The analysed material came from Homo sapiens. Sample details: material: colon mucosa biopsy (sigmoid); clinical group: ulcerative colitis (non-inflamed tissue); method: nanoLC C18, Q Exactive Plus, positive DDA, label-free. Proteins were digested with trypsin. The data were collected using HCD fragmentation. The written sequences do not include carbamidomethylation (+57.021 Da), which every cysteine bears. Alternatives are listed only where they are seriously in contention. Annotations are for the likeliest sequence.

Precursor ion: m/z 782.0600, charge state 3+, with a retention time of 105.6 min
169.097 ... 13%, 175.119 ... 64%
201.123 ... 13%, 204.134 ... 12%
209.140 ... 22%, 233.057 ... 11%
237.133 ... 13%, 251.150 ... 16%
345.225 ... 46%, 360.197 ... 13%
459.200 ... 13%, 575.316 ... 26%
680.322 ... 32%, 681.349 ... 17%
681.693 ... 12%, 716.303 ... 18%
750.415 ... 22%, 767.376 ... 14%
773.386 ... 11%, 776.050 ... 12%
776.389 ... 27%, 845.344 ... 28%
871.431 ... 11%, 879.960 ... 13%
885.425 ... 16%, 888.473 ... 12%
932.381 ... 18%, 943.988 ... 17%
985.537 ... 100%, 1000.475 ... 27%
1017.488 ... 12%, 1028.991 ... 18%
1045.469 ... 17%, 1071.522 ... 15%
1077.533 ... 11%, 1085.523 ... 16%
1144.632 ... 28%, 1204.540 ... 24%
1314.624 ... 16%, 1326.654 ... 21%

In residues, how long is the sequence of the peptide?
It contains 20 residues.

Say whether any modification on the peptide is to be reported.
Yep: acetylation on the N-terminus.

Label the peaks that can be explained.
175.119,y1 +R
345.225,y3 +GL
575.316,y5 +TE
888.473,y8 +ALE
985.537,y9 +P
750.415,y14++
459.200,b3 +[Acetyl]-MER
716.303,b5 +QE
845.344,b6 +E
932.381,b7 +S
1045.469,b8 +L
680.322,b11++ +SAR
885.425,b15++
1000.475,b17++ +TE
1028.991,b18++ +G
1085.523,b19++ +L
1077.533,y19-NH3++
776.050,prec-H2O+++
776.389,prec-NH3+++
169.097,internal PA
201.123,internal SL

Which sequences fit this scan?
[Acetyl]-MERQEESLSARPALETEGLR
Confidence: 99%
Alternative assignments: -